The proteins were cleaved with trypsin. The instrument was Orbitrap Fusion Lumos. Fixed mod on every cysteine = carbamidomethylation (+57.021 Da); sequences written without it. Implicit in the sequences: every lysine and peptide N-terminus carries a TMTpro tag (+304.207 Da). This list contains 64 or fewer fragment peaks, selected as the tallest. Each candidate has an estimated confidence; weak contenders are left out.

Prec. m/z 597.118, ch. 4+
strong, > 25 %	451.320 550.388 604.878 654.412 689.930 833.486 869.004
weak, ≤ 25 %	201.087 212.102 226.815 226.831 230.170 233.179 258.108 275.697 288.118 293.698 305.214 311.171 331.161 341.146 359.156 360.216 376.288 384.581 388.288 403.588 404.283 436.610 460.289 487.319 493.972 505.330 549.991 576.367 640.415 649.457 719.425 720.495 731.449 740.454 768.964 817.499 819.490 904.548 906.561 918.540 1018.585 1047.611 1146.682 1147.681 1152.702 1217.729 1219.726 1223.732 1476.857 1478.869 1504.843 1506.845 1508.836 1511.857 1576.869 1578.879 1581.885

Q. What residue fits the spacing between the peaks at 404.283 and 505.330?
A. Spacing 101.047 -> threonine (T), residue mass 101.048.

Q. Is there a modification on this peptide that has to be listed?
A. No.

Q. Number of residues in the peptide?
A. 15 residues in total.

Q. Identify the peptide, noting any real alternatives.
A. {"VTVDKGVATGEAVVK": "99%"}

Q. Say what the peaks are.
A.
201.087,internal-EA
258.108,internal-GEA
275.697,y2²⁺
288.118,internal-TGE
305.214,whole tag
359.156,internal-ATGE
376.288,a1
404.283,b1
451.320,y1
487.319,b2-H2O
505.330,b2
550.388,y2
576.367,b5²⁺
604.878,b6²⁺
649.457,y3
654.412,b7²⁺
689.930,b8²⁺
719.425,b4
720.495,y4
731.449,b9-H2O²⁺
740.454,b9²⁺
768.964,b10²⁺
833.486,b11²⁺
869.004,b12²⁺
906.561,y6
918.540,b13²⁺

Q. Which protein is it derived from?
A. YCE I like family protein (Bd2001, Q6MLK7), residues 143 to 157.